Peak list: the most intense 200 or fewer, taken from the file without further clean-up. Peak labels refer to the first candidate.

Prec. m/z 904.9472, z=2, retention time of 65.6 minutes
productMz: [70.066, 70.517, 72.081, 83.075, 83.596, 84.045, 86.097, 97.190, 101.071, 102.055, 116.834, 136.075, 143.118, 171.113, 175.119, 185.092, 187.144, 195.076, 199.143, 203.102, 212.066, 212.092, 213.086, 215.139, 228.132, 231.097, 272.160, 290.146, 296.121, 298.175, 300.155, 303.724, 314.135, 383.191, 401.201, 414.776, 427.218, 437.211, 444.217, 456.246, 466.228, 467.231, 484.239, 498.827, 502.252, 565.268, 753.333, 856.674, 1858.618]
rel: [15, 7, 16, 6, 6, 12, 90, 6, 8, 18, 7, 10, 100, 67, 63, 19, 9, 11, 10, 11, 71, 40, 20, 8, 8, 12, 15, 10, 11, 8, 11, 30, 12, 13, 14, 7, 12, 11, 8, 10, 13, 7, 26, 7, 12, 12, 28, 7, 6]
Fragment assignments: 72.081 -> immonium V, 84.045 -> immonium E-H2O, 86.097 -> immonium L/I, 101.071 -> immonium Q, 102.055 -> immonium E, 143.118 -> a2, 171.113 -> b2, 175.119 -> y1, 185.092 -> int TT-H2O, 187.144 -> int TL-CO, 199.143 -> int VV, 203.102 -> int TT, 213.086 -> int ET-H2O, 215.139 -> int TL, 228.132 -> int LN, 231.097 -> int ET, 272.160 -> a3, 290.146 -> y2, 300.155 -> b3, 383.191 -> b4-H2O, 401.201 -> b4, 437.211 -> y3, 484.239 -> b5-H2O, 502.252 -> b5, 565.268 -> y4, 753.333 -> y6
Suggested sequence: GIETTLNVVEGMQFDR
Probability: 99%
Mods: none; Theoretical neutral mass: 1807.8774 Da; Precursor error: +1.3 ppm; Cleavages seen: 9 of 15; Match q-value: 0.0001; Organism: Fructobacillus tropaeoli; Observed mass: 1807.880 Da

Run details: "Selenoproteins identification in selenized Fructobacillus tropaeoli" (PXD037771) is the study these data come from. Sample organism: Fructobacillus tropaeoli. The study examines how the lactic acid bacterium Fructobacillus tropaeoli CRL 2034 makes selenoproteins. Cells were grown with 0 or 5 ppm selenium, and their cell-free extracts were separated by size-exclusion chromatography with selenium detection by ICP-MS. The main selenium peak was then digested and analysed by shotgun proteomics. Protease used: trypsin. Acquisition: HCD on Q Exactive HF.